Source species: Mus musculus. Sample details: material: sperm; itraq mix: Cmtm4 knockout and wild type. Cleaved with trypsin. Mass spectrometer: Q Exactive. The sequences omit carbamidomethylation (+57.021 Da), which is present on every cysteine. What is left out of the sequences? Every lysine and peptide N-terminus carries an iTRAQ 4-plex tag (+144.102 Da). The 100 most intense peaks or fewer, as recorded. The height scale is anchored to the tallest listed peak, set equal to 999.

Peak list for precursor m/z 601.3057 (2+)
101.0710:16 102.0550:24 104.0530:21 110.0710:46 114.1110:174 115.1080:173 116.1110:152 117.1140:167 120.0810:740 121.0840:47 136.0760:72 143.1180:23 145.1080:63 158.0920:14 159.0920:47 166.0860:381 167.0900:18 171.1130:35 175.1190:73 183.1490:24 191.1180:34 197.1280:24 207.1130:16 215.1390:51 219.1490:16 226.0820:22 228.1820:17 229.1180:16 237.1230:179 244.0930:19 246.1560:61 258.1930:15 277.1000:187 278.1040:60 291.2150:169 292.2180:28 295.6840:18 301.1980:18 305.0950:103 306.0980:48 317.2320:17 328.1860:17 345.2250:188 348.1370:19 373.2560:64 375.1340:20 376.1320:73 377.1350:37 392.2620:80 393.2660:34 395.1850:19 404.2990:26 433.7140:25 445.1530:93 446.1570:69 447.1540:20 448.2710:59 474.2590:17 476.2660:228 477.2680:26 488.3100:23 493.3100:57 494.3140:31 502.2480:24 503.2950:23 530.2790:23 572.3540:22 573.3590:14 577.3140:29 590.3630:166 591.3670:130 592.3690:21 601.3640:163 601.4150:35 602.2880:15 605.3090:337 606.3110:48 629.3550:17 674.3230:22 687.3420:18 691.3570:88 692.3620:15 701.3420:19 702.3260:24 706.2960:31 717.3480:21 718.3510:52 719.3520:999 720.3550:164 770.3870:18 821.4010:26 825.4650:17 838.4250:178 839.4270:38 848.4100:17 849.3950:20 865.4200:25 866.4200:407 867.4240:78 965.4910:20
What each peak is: 102.0550 [imm. E], 104.0530 [imm. M], 114.1110 [tag reporter], 115.1080 [tag reporter], 116.1110 [tag reporter], 117.1140 [tag reporter], 120.0810 [imm. F], 121.0840 [imm. F isotope], 143.1180 [internal-VA-CO], 145.1080 [intact tag], 166.0860 [y1], 167.0900 [y1 isotope], 171.1130 [internal-VA], 226.0820 [internal-EN-H2O], 237.1230 [y2], 244.0930 [internal-EN], 246.1560 [b1], 317.2320 [a2], 345.2250 [b2], 375.1340 [internal-MEN], 448.2710 [a3], 476.2660 [b3], 477.2680 [b3 isotope], 577.3140 [a4], 605.3090 [b4], 606.3110 [b4 isotope], 691.3570 [a5], 692.3620 [a5 isotope], 701.3420 [b5-H2O], 702.3260 [b5-NH3], 719.3520 [b5], 720.3550 [b5 isotope], 838.4250 [a6], 839.4270 [a6 isotope], 848.4100 [b6-H2O], 849.3950 [b6-NH3], 866.4200 [b6], 867.4240 [b6 isotope], 965.4910 [b7]
Match: TVMENFVAF 0.99
Chemical formula: C53[13C]3H84N11[15N]O15S
Theoretical neutral mass: 1200.5971 Da
Protein: Albumin (ALB, P02769)
Precursor neutral mass: 1200.597 Da
Termini: one end was not made by the enzyme
Order taken from the database: none